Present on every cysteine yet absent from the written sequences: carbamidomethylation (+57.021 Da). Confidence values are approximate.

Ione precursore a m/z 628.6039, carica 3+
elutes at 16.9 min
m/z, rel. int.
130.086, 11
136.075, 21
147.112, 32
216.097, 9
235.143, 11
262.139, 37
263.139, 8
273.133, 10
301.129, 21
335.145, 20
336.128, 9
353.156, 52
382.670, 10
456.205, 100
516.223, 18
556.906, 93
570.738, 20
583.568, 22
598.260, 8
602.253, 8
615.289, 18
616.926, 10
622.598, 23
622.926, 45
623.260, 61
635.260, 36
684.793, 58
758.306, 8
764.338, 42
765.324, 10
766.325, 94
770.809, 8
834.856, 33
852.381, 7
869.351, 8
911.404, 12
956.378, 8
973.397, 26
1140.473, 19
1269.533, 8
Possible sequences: {"TNHYVEGGDFGCREDK": "99%"}
Mods: only the fixed ones
Molecular formula: C78H114N24O29S
Calculated monoisotopic mass: 1882.7904 Da
Precursor error: -0.3 ppm
Bond coverage: 9 of 15
Protein: Large ribosomal subunit protein uL30 (NEZAVI_LOCUS8532, A0A9P0HBI2)
Organism: Nezara viridula
Observed mass: 1882.790 Da
Matched peaks: y7(2+) at 456.205 | y13(2+) at 766.325 | y14(3+) at 556.906 | prec-NH3(3+) iso1 at 623.260 | y12(2+) at 684.793 | b3 at 353.156 | prec-NH3(3+) at 622.926 | y6 at 764.338 | y2 at 262.139 | y11(2+) at 635.260 | y14(2+) at 834.856 | y1 at 147.112 | b9 at 973.397 | prec-H2O(3+) at 622.598 | HY internal at 301.129 | imm(Y) at 136.075 | b3-H2O at 335.145 | y10(2+) at 570.738 | y10 at 1140.473 | b4 at 516.223 | b5 at 615.289 | y7 at 911.404 | y1-NH3 at 130.086 | YV-CO internal at 235.143 | y6(2+) at 382.670 | HY-CO internal at 273.133 | b3-NH3 at 336.128 | b2 at 216.097 | b5-NH3 at 598.260 | b15(2+) at 869.351 | b9-NH3 at 956.378 | YV internal at 263.139

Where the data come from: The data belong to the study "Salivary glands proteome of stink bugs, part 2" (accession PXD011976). Sample: Nezara viridula. Sample conditions: material: salivary glands; sex and stage: mature female; extract: soluble protein extract, trypsin digest. The digest was prepared with trypsin. The instrument used was Q Exactive Plus.